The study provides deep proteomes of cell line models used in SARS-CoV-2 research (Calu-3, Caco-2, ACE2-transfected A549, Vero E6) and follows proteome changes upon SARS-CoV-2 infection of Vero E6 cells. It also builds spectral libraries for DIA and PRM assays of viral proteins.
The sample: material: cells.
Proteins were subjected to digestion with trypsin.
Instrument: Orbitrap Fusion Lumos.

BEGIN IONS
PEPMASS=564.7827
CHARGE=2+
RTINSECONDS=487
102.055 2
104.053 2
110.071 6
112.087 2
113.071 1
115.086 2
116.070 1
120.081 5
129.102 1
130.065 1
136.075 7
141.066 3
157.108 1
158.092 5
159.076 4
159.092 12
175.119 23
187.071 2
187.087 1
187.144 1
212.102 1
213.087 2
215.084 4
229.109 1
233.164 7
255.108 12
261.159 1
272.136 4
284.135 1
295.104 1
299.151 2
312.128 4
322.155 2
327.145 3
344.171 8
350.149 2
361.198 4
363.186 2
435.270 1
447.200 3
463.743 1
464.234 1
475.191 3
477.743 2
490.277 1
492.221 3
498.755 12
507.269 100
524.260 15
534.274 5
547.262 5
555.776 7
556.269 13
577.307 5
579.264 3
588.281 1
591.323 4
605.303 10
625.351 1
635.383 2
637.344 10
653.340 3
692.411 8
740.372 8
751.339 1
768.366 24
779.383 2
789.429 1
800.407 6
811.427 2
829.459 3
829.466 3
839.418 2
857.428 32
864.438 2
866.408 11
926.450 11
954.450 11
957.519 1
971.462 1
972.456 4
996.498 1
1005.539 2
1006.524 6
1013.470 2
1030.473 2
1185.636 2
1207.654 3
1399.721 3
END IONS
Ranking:
1) DRGYIYWR [0.99]
Modifications: none
Elemental formula: C53H73N15O13
Mass error: -0.3 ppm
Share of listed intensity explained: 71%
Bond coverage: 7 of 7
Order not shown by the fragments: none
Assignments: immonium R-NH3 112.087; immonium Y 136.075; y1-H2O 157.108; y1-NH3 158.092; immonium W 159.092; y1 175.119; b2-NH3 255.108; b2 272.136; b3-NH3 312.128; internal YW-CO 322.155; y2-NH3 344.171; internal YW 350.149; y2 361.198; b4-NH3 475.191; internal RGYI 490.277; b4 492.221; y7-NH3 2+ 498.755; y7 2+ 507.269; y3 524.260; precursor-H2O 2+ 555.776; precursor-NH3 2+ 556.269; a5 577.307; b5-NH3 588.281; b5 605.303; y4 637.344; a6 740.372; b6-NH3 751.339; b6 768.366; y5 800.407; y6 857.428; a7 926.450; b7 954.450; y7-NH3 996.498